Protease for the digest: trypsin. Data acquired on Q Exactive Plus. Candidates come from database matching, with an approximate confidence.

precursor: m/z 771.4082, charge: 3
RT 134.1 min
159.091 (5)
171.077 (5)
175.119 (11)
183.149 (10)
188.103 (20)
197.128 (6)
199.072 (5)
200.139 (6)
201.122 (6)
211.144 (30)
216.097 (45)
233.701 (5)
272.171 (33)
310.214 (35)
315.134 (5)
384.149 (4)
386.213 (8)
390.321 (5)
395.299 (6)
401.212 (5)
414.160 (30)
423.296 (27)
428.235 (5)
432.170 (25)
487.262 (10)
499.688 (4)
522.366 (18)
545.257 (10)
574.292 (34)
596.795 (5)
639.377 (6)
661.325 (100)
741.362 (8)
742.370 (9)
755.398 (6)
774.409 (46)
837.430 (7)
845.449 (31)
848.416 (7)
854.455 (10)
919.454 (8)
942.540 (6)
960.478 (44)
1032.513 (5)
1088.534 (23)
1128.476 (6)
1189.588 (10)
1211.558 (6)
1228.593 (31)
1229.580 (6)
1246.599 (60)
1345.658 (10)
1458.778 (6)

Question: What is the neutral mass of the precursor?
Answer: The neutral mass is 2311.203 Da, from (m/z − 1.00728) × 3.

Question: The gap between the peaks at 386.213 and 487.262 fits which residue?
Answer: Gap of 101.049 observed, consistent with residue mass 101.048 for threonine (T).

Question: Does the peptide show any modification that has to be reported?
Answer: Negative.

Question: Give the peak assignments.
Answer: y1 = 175.119 | internal IP-CO = 183.149 | a2 = 188.103 | b2-NH3 = 199.072 | internal IS = 201.122 | internal IP = 211.144 | b2 = 216.097 | y2 = 272.171 | internal PLV = 310.214 | y3 = 386.213 | b4-H2O = 414.160 | internal IPLV = 423.296 | b4 = 432.170 | y4 = 487.262 | internal PLVLV = 522.366 | b5 = 545.257 | y5 = 574.292 | y6 = 661.325 | b7 = 755.398 | y7 = 774.409 | b8-NH3 = 837.430 | y8 = 845.449 | b8 = 854.455 | y9 = 960.478 | y10 = 1088.534 | y11 = 1189.588 | y12-H2O = 1228.593 | y12-NH3 = 1229.580 | y12 = 1246.599 | y13 = 1345.658 | y14 = 1458.778

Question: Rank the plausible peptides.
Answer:
* NTSEIPLVLVGTQDAISSTNPR | 99%

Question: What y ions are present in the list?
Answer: y1, y2, y3, y4, y5, y6, y7, y8, y9, y10, y11, y12, y13 and y14.

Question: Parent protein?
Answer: Arf-GAP with GTPase, ANK repeat and PH domain-containing protein 1 (Agap1, Q8BXK8), residues 167 to 188.

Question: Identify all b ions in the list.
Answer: b2, b4, b5, b7 and b8.

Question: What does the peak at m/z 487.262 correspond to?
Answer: At m/z 487.262: y4, corresponding to the last 4 residues (TNPR), charge 1+.